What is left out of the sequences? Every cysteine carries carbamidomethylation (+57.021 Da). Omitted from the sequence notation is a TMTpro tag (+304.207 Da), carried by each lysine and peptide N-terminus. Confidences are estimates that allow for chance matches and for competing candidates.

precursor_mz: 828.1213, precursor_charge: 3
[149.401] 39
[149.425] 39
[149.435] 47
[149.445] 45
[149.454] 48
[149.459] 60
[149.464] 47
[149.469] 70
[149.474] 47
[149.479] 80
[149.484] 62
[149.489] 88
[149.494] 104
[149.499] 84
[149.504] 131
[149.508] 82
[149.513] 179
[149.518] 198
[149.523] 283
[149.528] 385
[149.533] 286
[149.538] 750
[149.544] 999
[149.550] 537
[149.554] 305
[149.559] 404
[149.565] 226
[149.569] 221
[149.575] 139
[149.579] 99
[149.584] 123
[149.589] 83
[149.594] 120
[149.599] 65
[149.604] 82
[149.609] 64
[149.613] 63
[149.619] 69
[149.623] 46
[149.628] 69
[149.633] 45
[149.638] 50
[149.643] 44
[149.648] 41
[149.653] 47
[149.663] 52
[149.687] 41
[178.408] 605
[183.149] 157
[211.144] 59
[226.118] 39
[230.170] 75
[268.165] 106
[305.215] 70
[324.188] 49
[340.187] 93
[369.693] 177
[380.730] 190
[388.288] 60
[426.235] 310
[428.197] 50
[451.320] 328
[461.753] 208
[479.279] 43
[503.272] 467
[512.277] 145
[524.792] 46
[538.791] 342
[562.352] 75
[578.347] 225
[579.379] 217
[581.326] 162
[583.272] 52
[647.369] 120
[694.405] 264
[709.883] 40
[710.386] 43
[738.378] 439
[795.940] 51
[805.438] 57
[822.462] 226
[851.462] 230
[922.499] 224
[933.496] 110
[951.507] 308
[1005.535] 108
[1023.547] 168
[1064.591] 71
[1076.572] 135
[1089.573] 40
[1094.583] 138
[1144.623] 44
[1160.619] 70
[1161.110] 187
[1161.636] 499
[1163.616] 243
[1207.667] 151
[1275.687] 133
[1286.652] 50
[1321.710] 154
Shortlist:
1) SSVCLATALNPIEQDQK	almost certain
PTMs: only the fixed ones | Molecular formula: C94[13C]14H182N24[15N]4O35S | Explained intensity: 30% | Measured neutral mass: 2481.342 Da
Peak labels: 305.22 [intact tag], 340.19 [internal PIE], 451.32 [y1], 479.28 [b2], 562.35 [y2-NH3], 578.35 [b3], 579.38 [y2], 581.33 [y7++], 583.27 [internal PIEQD], 694.41 [y3], 710.39 [a4], 738.38 [b4], 805.44 [y4-NH3], 822.46 [y4], 851.46 [b5], 922.50 [b6], 933.50 [y5-H2O], 951.51 [y5], 1005.54 [b7-H2O], 1023.55 [b7], 1064.59 [y6], 1076.57 [b8-H2O], 1094.58 [b8], 1144.62 [y7-NH3], 1161.64 [y7], 1207.67 [b9], 1275.69 [y8], 1321.71 [b10]

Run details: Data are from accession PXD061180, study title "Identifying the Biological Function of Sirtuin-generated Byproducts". Sample: Homo sapiens. Recorded for this sample: strain: HCT116; material: cell lysate; extract: soluble fraction after 48-58 °C heat gradient; multiplexed treatments: water control, O-acetyl-ADP-ribose, ADP-ribose, nicotinamide, NAD, AMP (1 mM each). The protein sample was treated with trypsin for digestion. Recorded with HCD fragmentation (instrument: Orbitrap Fusion Lumos).